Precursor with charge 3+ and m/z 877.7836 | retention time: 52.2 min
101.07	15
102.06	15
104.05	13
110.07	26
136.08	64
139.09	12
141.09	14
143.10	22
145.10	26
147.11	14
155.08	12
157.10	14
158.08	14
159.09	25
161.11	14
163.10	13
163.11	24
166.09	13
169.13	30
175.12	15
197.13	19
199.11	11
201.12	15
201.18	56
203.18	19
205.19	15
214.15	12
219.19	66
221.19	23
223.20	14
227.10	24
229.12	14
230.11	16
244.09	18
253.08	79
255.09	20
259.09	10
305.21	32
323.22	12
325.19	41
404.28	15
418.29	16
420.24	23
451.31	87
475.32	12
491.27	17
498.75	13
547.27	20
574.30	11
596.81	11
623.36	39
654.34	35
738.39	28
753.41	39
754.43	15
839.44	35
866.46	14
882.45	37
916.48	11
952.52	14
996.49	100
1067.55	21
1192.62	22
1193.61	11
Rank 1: [+304.2054]-DAYVENPVQLMDLTDGDK[+304.2054] (99%)
PTMs: an iTRAQ 8-plex tag on the N-terminus and an iTRAQ 8-plex tag on K18 | Share of listed intensity explained: 42% | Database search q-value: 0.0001 | Protein's organism: Penaeus vannamei | Termini: one end was not made by the enzyme
Labelled peaks: [(101.07, "Q immonium"), (102.06, "E immonium"), (104.05, "M immonium"), (136.08, "Y immonium"), (325.19, "internal-PVQ"), (420.24, "b1"), (451.31, "y1"), (491.27, "b2"), (623.36, "y3"), (654.34, "b3"), (738.39, "y4"), (753.41, "b4"), (839.44, "y5"), (866.46, "y13-H2O^2+"), (882.45, "b5"), (952.52, "y6"), (996.49, "b6"), (1067.55, "y7"), (1192.62, "b8")]

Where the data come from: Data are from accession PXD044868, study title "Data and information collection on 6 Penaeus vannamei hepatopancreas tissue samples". Origin (species): Penaeus vannamei. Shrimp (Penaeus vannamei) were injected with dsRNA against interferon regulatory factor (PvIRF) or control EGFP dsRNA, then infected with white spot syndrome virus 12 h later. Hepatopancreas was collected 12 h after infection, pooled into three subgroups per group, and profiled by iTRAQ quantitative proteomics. Conditions of this sample: material: hepatopancreas; treatment: white spot syndrome virus infection; time: 12 h post infection. Protein digestion was performed with trypsin. MS instrument: Q Exactive HF.